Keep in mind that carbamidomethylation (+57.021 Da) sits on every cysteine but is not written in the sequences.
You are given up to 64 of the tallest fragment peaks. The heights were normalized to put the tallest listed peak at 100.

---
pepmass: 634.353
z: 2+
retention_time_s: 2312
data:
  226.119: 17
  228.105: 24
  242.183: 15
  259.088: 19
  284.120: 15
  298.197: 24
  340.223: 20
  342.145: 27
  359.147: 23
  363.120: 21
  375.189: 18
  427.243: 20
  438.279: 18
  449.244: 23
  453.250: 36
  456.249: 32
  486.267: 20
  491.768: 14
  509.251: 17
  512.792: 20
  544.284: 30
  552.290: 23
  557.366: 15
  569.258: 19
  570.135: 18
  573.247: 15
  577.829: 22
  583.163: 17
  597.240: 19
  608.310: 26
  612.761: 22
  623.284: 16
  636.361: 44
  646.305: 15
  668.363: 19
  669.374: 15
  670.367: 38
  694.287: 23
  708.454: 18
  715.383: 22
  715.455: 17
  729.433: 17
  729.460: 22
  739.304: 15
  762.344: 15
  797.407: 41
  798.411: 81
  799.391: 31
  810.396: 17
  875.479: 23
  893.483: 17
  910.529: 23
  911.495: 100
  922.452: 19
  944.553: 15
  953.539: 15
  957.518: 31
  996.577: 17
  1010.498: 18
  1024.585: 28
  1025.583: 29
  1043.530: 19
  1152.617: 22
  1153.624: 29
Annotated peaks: 226.119 -> y2-H2O; 427.243 -> b4; 456.249 -> b8^2+; 512.792 -> b9^2+; 669.374 -> b6; 798.411 -> b7; 893.483 -> b8-H2O; 911.495 -> b8; 996.577 -> a9; 1024.585 -> b9; 1025.583 -> b9 isotope; 1152.617 -> b10; 1153.624 -> b10 isotope
Peptide: RAQALEELLQP, 98%
Modified residues: none | Elemental formula: C55H94N16O18 | Calculated monoisotopic mass: 1266.6932 Da | Share of listed intensity explained: 28% | Cleavages seen: 6 of 10 | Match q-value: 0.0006 | From protein: Lysozyme inhibitor LprI-like N-terminal domain-containing protein (CCNA_03089, A0A0H3CBD6)

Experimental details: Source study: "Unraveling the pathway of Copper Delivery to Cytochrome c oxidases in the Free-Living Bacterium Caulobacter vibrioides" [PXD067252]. Organism: Caulobacter vibrioides NA1000. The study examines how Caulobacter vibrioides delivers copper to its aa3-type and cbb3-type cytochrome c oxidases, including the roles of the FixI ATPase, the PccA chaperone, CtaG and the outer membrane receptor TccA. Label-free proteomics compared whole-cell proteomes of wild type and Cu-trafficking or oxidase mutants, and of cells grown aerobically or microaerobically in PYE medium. Conditions of this sample: strain: NA1000; material: whole cells. Peptides were generated by digestion with trypsin. Tandem mass spectra were obtained on timsTOF Pro.